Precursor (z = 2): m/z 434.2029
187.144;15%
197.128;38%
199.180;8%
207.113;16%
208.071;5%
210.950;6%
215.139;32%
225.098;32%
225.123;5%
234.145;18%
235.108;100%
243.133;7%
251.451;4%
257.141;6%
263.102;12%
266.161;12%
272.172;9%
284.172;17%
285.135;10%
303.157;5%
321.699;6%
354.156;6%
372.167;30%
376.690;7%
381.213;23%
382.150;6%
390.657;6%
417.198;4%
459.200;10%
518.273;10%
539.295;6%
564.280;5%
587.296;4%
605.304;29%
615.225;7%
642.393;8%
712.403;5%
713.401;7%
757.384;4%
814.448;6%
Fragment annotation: {"y2": 234.145, "y3": 381.213, "y4": 518.273, "y5": 605.304, "y5++": 303.157, "y6++": 376.690, "b2": 263.102, "y5-H2O": 587.296, "a2": 235.108, "internal FSH-H2O": 354.156, "internal FSH": 372.167, "internal SHFS": 459.200}
Potential peptides:
- DFSHFSK, very strong, 99%
Mass error: -1.2 ppm
Bond coverage: 5 of 6
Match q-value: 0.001
Protein: Alanine--tRNA ligase (alaS, Q8KG04)
Position in protein: 602-608
Organism: Chlorobaculum tepidum
Precursor neutral mass: 866.391 Da
Cleavage: one end was not made by the enzyme
Stretches of unproven order: S6-K7

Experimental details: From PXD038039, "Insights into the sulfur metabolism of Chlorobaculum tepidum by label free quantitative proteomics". The analysed material came from Chlorobaculum tepidum TLS. Enzyme used for proteolysis: trypsin. Precursors were fragmented using HCD.